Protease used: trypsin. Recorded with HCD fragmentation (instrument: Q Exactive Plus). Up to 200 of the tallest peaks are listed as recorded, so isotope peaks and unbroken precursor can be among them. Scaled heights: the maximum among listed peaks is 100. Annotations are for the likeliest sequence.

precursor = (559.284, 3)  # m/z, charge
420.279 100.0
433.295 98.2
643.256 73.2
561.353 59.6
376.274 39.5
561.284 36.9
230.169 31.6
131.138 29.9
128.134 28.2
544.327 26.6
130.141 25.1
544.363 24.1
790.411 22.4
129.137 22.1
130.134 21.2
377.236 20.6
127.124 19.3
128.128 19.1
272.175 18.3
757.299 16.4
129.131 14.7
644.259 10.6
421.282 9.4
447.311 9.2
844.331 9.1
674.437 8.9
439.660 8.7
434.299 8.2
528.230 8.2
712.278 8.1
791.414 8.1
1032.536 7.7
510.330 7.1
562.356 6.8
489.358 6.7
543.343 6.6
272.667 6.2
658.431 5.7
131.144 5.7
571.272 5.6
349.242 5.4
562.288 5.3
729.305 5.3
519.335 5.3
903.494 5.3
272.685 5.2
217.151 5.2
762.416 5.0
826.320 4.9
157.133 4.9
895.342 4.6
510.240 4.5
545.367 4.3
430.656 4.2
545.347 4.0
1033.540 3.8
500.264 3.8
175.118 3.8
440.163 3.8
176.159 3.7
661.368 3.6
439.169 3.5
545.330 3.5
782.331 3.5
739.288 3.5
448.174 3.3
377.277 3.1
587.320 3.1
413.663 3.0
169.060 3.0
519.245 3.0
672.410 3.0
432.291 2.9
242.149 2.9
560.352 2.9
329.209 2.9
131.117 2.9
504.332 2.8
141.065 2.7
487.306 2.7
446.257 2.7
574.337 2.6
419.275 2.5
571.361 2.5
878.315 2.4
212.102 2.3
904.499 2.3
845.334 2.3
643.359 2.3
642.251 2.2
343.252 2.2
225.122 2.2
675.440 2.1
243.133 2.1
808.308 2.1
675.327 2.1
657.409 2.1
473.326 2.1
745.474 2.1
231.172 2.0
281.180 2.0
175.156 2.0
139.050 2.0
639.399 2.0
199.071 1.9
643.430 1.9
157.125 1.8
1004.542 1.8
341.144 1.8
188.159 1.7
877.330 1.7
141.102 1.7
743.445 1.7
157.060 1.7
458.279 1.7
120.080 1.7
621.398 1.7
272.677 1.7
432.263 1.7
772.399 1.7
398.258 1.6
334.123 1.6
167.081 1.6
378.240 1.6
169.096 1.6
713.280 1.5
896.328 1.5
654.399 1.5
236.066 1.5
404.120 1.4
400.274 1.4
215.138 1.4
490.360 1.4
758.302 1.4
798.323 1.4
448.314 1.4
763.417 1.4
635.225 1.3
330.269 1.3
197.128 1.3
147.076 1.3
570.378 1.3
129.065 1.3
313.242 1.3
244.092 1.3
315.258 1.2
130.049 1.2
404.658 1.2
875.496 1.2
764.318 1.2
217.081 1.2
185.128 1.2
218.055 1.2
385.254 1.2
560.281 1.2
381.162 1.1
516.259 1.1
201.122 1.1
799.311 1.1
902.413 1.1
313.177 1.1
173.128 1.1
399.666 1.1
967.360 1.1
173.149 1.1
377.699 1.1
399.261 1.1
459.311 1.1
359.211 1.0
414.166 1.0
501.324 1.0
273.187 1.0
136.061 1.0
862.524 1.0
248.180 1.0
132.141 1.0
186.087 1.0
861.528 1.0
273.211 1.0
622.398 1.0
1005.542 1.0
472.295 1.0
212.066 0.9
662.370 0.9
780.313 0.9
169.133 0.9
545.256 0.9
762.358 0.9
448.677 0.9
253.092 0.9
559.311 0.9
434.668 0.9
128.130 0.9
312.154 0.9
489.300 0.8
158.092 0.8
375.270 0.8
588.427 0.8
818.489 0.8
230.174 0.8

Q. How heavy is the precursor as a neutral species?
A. 1674.830 Da, obtained as 3 × (m/z − 1.00728).

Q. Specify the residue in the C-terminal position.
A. K, lysine.

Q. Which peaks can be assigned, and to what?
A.
| m/z | ion |
|---|---|
| 120.080 | Imm-F |
| 127.124 | reporter |
| 128.128 | reporter |
| 128.130 | reporter |
| 128.134 | reporter |
| 129.131 | reporter |
| 129.137 | reporter |
| 130.134 | reporter |
| 130.141 | reporter |
| 131.138 | reporter |
| 131.144 | reporter |
| 132.141 | reporter+i |
| 157.133 | AI-CO internal |
| 158.092 | QG-CO internal |
| 185.128 | AI internal |
| 186.087 | QG internal |
| 217.151 | y2(2+) |
| 230.169 | tag ion |
| 231.172 | tag ion+i |
| 242.149 | IQ internal |
| 272.667 | y3-NH3(2+) |
| 281.180 | y3(2+) |
| 329.209 | y4-NH3(2+) |
| 349.242 | a1 |
| 376.274 | y1 |
| 377.236 | b1 |
| 377.277 | y1+i |
| 378.240 | b1+i |
| 433.295 | y2 |
| 434.299 | y2+i |
| 528.230 | b2 |
| 543.343 | y3-H2O |
| 544.327 | y3-NH3 |
| 545.330 | y3-NH3+i |
| 561.353 | y3 |
| 562.356 | y3+i |
| 643.256 | b3 |
| 644.259 | b3+i |
| 657.409 | y4-NH3 |
| 674.437 | y4 |
| 675.440 | y4+i |
| 729.305 | a4 |
| 739.288 | b4-H2O |
| 745.474 | y5 |
| 757.299 | b4 |
| 758.302 | b4+i |
| 826.320 | b5-H2O |
| 844.331 | b5 |
| 845.334 | b5+i |

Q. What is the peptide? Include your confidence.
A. (+229.16)-FC(+47.98)DNSSAIQGK(+229.16), probability 90%

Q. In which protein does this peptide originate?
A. Phosphoribosylformylglycinamidine synthase (PFAS, O15067), residues 269 to 279.

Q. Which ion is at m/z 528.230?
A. The peak at m/z 528.230 belongs to b2, i.e. the first 2 residues (FC), charge 1+.